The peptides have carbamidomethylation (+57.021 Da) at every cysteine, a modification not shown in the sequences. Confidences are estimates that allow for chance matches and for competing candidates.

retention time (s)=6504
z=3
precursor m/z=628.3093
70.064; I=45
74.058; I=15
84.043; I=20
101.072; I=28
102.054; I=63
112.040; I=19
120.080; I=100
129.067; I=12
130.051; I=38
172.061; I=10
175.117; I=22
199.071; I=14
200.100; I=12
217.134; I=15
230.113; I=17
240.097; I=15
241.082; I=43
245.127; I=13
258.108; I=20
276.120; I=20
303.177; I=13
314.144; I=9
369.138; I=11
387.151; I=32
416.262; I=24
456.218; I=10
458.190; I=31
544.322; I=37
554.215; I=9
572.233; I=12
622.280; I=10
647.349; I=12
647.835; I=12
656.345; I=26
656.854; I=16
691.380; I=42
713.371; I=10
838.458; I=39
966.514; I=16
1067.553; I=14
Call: (+42.01)-SEQANPFTQFFQLQR (confidence 0.98)
PTMs: acetylation on the N-terminus | Monoisotopic mass: 1881.9010 Da | Mass error: +2.7 ppm | Cleavages seen: 12 of 14 | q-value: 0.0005 | Source protein: PHA granule-associated protein PhaP (phaP, I3R9Z2) | Position in protein: 2-16 | Taxon: Haloferax mediterranei
Fragment matches: y1 +R (175.117); y2 +Q (303.177); y3 +L (416.262); y4 +Q (544.322); y5 +F (691.380); y6 +F (838.458); y7 +Q (966.514); y8 +T (1067.553); y10++ +PF (656.345); y11++ +N (713.371); b1 +(+42.01)-S (130.051); b3 +EQ (387.151); b4 +A (458.190); b5 +N (572.233); y10-H2O++ (647.349); y10-NH3++ (647.835); b2-H2O (241.082); b3-H2O (369.138); b5-H2O (554.215); a1 (102.054); PF-CO internal (217.134); TQ internal (230.113); EQ-H2O internal (240.097); PF internal (245.127); EQ internal (258.108); QAN internal (314.144); imm. P (70.064); imm. E-H2O (84.043); imm. Q (101.072); imm. F (120.080)

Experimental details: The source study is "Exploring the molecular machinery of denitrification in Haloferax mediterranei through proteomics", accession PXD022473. Sample organism: Haloferax mediterranei ATCC 33500. Proteins were cut into peptides with trypsin. The fragmentation method was CID.